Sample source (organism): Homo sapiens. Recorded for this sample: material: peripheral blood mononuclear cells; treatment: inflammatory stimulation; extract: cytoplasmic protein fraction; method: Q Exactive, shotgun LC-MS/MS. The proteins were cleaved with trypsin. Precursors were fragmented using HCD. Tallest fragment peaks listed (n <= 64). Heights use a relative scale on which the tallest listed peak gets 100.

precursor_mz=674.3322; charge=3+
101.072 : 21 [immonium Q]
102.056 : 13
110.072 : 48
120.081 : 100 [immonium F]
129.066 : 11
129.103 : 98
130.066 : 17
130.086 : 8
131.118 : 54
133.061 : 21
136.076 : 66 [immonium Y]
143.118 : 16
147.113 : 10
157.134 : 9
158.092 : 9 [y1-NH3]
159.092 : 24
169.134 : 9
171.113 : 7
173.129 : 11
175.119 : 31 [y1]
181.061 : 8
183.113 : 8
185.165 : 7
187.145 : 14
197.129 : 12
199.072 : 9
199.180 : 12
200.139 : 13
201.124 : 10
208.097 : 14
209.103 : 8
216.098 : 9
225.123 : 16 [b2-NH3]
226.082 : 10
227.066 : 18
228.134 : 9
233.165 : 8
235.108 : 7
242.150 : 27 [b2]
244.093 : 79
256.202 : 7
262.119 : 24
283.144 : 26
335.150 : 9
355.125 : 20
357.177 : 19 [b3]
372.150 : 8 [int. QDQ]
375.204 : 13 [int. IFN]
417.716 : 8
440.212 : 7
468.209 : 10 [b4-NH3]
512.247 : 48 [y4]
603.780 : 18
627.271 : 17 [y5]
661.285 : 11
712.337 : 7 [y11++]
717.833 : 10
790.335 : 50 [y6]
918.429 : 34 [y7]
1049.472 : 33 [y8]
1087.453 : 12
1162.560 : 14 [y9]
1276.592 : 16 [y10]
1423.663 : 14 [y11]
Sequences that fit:
- LQDQIFNLMKYDSYSR	0.99
Formula: C90H137N23O28S; Calculated mass: 2019.9724 Da; Mass error: +1.2 ppm; Bond coverage: 11 of 15; Observed mass: 2019.975 Da; Stretches of unproven order: L1-Q2, Q4-I5, S13-S15